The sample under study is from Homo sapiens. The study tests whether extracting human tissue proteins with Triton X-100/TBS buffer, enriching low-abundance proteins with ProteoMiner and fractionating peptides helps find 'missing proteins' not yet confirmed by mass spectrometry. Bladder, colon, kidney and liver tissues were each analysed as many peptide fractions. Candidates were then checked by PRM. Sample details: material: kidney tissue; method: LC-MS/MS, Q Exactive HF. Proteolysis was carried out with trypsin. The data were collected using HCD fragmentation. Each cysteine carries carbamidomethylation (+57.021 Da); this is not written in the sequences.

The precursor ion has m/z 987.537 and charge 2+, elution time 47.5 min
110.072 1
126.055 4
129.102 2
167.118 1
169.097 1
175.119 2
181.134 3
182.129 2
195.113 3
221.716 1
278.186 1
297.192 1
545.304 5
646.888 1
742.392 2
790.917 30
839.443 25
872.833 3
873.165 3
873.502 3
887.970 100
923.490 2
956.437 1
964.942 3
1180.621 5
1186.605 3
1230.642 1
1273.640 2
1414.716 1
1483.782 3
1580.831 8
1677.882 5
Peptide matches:
1) KAPPPPISPTQLSDVSSPR (confidence 99%)
Modified residues: none
Chemical formula: C87H144N24O28
Bonds covered: 9 of 18
Species: Homo sapiens
Measured neutral mass: 1973.059 Da
Residues whose order the peaks leave open: P6-I7, P9-D14, V15-P18
What each peak is: {"internal-PP-CO": 167.12, "internal-AP": 169.10, "y1": 175.12, "b2-H2O": 182.13, "internal-PP": 195.11, "b3": 297.19, "y5": 545.30, "y14 2+": 742.39, "y15 2+": 790.92, "y16 2+": 839.44, "y17 2+": 887.97, "y18 2+": 923.49, "y11": 1186.61, "y12": 1273.64, "y14": 1483.78, "y15": 1580.83, "y16": 1677.88}